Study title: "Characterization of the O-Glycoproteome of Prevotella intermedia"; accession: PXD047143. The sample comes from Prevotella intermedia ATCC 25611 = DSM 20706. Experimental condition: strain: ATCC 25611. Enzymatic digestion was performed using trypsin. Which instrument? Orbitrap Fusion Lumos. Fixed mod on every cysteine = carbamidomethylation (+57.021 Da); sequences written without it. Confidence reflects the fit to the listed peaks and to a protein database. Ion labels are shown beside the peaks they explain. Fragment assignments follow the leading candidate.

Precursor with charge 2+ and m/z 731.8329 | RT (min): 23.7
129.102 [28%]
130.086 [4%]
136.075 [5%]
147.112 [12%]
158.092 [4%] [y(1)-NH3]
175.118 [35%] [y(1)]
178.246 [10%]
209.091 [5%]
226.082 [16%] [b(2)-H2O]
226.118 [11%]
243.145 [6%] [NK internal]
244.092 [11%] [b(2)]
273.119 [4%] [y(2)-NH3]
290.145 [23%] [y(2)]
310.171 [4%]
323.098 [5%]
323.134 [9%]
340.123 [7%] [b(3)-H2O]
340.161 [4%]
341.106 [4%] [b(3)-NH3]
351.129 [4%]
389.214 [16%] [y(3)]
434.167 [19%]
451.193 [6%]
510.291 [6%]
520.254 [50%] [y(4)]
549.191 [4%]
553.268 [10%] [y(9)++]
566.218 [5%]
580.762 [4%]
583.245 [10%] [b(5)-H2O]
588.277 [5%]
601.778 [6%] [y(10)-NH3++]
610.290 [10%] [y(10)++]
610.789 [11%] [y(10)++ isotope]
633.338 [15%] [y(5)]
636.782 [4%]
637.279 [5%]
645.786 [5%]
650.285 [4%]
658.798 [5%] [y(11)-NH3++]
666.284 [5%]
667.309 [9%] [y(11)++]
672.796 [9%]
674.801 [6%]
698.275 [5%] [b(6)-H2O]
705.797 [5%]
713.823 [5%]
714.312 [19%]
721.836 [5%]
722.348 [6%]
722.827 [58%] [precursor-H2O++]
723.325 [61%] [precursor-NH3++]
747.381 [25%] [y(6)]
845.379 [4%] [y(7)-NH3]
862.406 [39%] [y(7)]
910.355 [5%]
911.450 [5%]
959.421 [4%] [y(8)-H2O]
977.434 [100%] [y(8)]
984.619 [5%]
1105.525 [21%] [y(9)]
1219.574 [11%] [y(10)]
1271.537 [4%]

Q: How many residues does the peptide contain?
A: 12 residues in total.

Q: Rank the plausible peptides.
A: ENNKDDNIMVDR, probability 0.99

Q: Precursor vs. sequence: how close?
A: The theoretical value, m/z 731.8332, yields a relative error of -0.4 ppm.

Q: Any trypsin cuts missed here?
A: Yes, 1: after K4.